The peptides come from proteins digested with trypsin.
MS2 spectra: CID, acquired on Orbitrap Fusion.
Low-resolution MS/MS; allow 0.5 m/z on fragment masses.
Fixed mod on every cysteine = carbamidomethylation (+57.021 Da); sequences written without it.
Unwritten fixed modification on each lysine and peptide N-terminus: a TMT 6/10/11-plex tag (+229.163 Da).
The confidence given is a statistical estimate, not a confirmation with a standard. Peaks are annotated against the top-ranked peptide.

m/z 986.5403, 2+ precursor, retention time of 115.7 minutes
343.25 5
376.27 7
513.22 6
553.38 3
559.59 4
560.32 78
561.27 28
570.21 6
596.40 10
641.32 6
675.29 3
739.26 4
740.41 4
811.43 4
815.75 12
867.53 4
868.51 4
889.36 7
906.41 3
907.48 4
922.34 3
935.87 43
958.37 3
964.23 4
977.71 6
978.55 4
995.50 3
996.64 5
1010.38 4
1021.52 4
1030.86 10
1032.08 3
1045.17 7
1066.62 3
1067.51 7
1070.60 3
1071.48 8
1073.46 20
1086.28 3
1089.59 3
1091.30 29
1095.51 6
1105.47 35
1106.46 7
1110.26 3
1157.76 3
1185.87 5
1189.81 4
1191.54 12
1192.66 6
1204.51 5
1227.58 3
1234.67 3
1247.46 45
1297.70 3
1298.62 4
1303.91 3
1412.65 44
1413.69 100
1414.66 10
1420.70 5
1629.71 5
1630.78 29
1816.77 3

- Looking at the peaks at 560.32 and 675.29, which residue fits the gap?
  It works out to 114.97, which fits aspartate (D) (residue mass 115.03).

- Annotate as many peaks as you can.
  376.27: y_1
560.32: y_3
675.29: y_4
906.41: y_6
1105.47: y_8
1629.71: y_12
815.75: y_12^2+
343.25: b_1
553.38: b_3
739.26: b_4
867.53: b_5
995.50: b_6
1066.62: b_7
1297.70: b_9
1412.65: b_10
889.36: y_6-NH3
561.27: y_3 M+1
1106.46: y_8 M+1

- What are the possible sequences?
  1. LPLWQQACADPSK | 0.99

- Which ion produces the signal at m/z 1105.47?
  Assignment for m/z 1105.47: y_8, i.e. the last 8 residues (QACADPSK), charge 1+.

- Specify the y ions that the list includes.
  y1, y3, y4, y6, y8 and y12.